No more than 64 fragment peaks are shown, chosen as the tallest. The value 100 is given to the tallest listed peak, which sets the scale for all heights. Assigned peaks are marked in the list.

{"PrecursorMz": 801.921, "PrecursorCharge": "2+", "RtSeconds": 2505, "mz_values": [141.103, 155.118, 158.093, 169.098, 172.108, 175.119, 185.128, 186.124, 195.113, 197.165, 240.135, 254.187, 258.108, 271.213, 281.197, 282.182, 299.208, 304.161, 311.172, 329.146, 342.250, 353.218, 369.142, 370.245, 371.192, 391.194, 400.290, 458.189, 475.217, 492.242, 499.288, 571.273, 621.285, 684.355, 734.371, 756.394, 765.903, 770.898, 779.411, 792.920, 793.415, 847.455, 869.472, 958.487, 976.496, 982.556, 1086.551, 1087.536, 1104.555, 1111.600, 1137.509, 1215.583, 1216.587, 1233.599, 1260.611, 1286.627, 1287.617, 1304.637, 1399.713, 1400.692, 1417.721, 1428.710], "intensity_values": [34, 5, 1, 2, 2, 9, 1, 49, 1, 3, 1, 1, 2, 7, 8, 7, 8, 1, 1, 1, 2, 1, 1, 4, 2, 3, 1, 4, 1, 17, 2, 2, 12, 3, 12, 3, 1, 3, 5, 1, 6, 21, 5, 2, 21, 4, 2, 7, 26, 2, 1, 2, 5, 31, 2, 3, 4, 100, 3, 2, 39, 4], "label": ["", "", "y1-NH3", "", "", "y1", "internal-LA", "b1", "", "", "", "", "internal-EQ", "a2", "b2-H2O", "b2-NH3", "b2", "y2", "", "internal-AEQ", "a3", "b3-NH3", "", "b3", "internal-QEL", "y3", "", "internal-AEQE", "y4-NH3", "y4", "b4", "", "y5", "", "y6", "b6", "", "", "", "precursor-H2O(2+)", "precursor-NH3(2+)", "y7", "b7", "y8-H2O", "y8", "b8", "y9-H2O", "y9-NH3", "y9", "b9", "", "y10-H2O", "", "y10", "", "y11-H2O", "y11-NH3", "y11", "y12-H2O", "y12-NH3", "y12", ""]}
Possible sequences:
1) (cam)-KLAEQELIETSER | good
Monoisotopic mass: 1601.8261 Da; Matched intensity: 85%; Residues whose order the peaks leave open: none

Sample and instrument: Origin (species): Mus musculus. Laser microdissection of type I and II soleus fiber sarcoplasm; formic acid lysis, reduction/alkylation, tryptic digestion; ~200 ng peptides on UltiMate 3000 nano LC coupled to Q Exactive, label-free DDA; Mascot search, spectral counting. enzyme=trypsin. The data come from Q Exactive.